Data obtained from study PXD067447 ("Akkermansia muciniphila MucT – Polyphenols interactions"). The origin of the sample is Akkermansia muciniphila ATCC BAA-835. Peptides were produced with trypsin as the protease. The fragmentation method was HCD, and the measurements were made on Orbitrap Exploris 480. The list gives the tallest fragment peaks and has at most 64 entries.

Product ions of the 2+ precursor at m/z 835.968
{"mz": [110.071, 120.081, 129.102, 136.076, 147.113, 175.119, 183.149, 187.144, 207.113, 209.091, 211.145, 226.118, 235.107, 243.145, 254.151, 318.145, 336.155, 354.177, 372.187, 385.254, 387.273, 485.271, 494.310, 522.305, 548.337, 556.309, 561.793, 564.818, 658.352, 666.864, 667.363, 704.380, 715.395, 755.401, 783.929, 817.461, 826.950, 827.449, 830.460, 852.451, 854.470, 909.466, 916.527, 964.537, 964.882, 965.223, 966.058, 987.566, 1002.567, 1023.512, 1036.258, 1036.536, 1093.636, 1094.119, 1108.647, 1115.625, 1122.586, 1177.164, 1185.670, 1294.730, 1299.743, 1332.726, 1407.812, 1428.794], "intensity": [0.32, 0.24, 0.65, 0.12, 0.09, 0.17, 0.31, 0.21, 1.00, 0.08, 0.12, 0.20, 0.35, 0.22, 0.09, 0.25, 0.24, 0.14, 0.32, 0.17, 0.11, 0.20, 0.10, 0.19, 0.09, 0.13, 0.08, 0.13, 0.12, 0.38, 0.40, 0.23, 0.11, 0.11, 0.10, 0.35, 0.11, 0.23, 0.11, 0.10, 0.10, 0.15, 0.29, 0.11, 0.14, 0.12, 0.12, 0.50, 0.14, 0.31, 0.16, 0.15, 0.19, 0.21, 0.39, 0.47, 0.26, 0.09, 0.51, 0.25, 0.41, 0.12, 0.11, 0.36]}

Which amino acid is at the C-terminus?
R, that is, arginine.

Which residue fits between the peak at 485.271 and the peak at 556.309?
The gap amounts to 71.038; the matching residue is alanine (A) at residue mass 71.037.

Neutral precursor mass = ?
The m/z less the proton mass (1.00728), all multiplied by 2, is 1669.921 Da.

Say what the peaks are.
987.566: y9 | 1115.625: y10 | 1299.743: y12 | 1428.794: y13 | 817.461: y7 | 372.187: b3 | 916.527: y8 | 827.449: parent-NH3++ | 704.380: y6 | 243.145: b2 | 226.118: b2-NH3 | 485.271: b4 | 175.119: y1 | 354.177: b3-H2O | 556.309: b5 | 387.273: y3 | 755.401: b7 | 854.470: b8

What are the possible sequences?
1. NKELAQAVLAMDVLR - 99%

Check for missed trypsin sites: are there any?
The count is 1, after K2.

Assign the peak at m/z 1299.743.
At m/z 1299.743: y12, corresponding to the last 12 residues (LAQAVLAMDVLR), charge 1+.